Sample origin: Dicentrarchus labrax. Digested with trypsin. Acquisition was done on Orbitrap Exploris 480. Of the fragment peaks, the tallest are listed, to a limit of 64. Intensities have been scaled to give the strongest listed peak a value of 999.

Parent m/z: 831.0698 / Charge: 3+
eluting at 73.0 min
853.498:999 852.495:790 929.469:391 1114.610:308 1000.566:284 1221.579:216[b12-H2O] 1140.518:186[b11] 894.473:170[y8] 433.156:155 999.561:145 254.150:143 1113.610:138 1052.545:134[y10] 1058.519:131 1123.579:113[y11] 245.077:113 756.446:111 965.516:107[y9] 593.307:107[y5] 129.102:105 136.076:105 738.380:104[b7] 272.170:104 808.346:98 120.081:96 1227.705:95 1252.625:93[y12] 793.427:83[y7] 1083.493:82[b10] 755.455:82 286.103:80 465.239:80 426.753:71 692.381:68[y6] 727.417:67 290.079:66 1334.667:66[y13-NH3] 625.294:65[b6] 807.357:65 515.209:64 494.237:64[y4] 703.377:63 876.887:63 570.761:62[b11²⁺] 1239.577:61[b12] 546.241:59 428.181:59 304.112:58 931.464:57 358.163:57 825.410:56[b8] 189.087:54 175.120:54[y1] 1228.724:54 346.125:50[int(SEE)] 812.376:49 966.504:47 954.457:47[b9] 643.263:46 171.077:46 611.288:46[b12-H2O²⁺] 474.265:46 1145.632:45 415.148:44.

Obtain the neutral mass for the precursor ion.
It is 2490.188 Da, since (m/z − 1.00728) × 3 gives that value.

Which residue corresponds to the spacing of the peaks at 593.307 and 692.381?
A residue mass of 99.068, that of valine (V), matches the observed gap of 99.074.

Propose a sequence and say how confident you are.
HASTVELSEEGVEASATTVVTSMR (prob. 99%)
Likely interfering peptide: STDELNFPPALTTPR (2+, m/z 829.92): b2 (189.087), y2 (272.170), b3 (304.112), b4 (433.156), y4 (474.265), b5 (546.241), b7 (807.357), y8 (852.495), y9 (999.561), y10 (1113.610)